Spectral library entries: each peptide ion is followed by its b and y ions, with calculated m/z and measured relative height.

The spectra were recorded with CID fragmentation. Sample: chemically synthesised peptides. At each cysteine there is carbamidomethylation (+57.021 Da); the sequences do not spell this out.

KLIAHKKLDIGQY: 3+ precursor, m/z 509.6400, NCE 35
-----
182.081: 17 = y1
282.187: 1 = b5²⁺
310.140: 2 = y2
346.234: 2 = b6²⁺
355.270: 1 = b3
367.161: 2 = y3
410.282: 5 = b7²⁺
418.729: 2 = y7²⁺
426.307: 3 = b4
466.824: 7 = b8²⁺
480.245: 7 = y4
482.777: 11 = y8²⁺
524.337: 13 = b9²⁺
551.306: 2 = y9²⁺
563.366: 7 = b5
580.879: 16 = b10²⁺
586.825: 6 = y10²⁺
595.272: 2 = y5
609.390: 29 = b11²⁺
643.367: 15 = y11²⁺
673.419: 100 = b12²⁺
691.461: 22 = b6
699.909: 26 = y12²⁺
708.356: 1 = y6
819.556: 1 = b7
836.451: 3 = y7
-----

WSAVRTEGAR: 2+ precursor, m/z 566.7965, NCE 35
-----
175.119: 30 = y1
246.156: 8 = y2
274.119: 10 = b2
303.178: 88 = y3
345.156: 10 = b3
394.722: 8 = y7²⁺
415.711: 2 = b7²⁺
430.241: 20 = y8²⁺
432.220: 10 = y4
444.224: 5 = b4
473.757: 20 = y9²⁺
479.741: 5 = b9²⁺
533.268: 55 = y5
600.325: 20 = b5
689.369: 2 = y6
701.373: 8 = b6
830.416: 100 = b7
859.474: 5 = y8
887.437: 12 = b8
958.474: 58 = b9
-----

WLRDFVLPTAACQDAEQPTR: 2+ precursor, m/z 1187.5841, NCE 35
-----
373.219: 2 = y3
456.272: 4 = b3
501.278: 23 = y4
571.299: 23 = b4
600.332: 1 = b10²⁺
630.321: 2 = y5
701.358: 94 = y6
718.367: 3 = b5
816.385: 4 = y7
817.436: 8 = b6
872.927: 1 = b15²⁺
902.438: 14 = y16²⁺
930.520: 23 = b7
944.443: 3 = y8
1001.478: 1 = b17²⁺
1027.572: 2 = b8
1038.002: 11 = y18²⁺
1094.544: 5 = y19²⁺
1100.528: 2 = b19²⁺
1104.474: 6 = y9
1128.620: 4 = b9
1175.511: 5 = y10
1199.657: 3 = b10
1246.548: 6 = y11
1270.694: 6 = b11
1347.596: 3 = y12
1430.725: 4 = b12
1444.649: 61 = y13
1557.733: 21 = y14
1558.783: 12 = b13
1656.801: 12 = y15
1673.810: 100 = b14
1744.848: 2 = b15
1803.869: 27 = y16
1873.890: 24 = b16
1918.896: 7 = y17
-----

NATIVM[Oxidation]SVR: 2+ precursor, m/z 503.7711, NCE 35
-----
175.119: 6 = y1
186.087: 26 = b2
274.187: 6 = y2
287.135: 19 = b3
361.219: 13 = y3
400.219: 16 = b4
411.231: 19 = y7²⁺
446.750: 23 = y8²⁺
607.323: 90 = y5
646.323: 6 = b6
720.407: 68 = y6
733.355: 6 = b7
821.455: 100 = y7
832.423: 6 = b8
-----

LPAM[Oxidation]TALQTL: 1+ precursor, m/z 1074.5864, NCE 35
-----
429.217: 5 = b4
530.264: 5 = b5
601.301: 43 = b6
646.377: 2 = y6
714.385: 37 = b7
793.412: 6 = y7
842.444: 100 = b8
864.450: 5 = y8
943.492: 57 = b9
961.502: 16 = y9
-----

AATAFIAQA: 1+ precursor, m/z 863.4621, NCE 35
-----
402.235: 5 = y4
462.235: 10 = b5
549.303: 4 = y5
575.319: 44 = b6
620.340: 2 = y6
646.356: 54 = b7
721.388: 6 = y7
774.414: 100 = b8
792.425: 12 = y8
-----

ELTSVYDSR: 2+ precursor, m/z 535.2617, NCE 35
-----
175.119: 4 = y1
243.134: 12 = b2
262.151: 100 = y2
270.624: 1 = y4²⁺
344.182: 5 = b3
377.178: 58 = y3
414.198: 26 = y7²⁺
431.214: 3 = b4
540.241: 43 = y4
639.310: 39 = y5
693.345: 3 = b6
726.342: 45 = y6
808.372: 6 = b7
827.389: 49 = y7
-----